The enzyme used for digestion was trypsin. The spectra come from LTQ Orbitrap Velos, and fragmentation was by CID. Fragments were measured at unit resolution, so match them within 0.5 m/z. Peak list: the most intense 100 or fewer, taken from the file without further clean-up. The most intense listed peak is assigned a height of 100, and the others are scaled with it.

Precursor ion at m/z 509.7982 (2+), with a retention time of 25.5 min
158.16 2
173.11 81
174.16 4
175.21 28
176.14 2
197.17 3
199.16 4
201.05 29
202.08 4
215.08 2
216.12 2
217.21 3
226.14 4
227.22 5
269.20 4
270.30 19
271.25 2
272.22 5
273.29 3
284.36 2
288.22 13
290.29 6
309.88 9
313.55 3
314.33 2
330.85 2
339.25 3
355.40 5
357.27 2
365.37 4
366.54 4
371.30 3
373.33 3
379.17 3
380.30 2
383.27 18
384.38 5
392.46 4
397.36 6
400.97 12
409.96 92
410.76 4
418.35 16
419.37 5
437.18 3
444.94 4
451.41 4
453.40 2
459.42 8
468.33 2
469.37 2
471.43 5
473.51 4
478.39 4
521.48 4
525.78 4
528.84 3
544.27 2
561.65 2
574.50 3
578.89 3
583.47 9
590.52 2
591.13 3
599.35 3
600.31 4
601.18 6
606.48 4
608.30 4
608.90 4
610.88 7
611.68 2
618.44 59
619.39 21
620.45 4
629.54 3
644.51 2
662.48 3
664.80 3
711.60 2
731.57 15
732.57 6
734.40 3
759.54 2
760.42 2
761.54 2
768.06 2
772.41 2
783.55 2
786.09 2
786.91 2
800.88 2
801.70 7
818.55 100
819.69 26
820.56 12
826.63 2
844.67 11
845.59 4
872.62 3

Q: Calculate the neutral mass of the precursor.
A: 1017.582 Da, i.e. (m/z − 1.00728) × 2.

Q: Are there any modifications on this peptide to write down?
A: Modifications to report: none.

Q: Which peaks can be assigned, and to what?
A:
- 175.21: y1
- 290.29: y2
- 418.35: y3
- 618.44: y5
- 309.88: y5^2
- 731.57: y6
- 818.55: y7
- 409.96: y7^2
- 201.05: b2
- 288.22: b3
- 844.67: b8
- 270.30: b3-18
- 383.27: b4-18
- 583.47: b6-18
- 711.60: b7-18
- 826.63: b8-18
- 173.11: a2
- 384.38: b4-18+i
- 419.37: y3+i
- 619.39: y5+i
- 732.57: y6+i
- 819.69: y7+i
- 845.59: b8+i

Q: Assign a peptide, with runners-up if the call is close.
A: TVSLLSKDR (confident)

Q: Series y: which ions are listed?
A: y1, y2, y3, y5, y6 and y7.

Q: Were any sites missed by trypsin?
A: 1 found, after K7.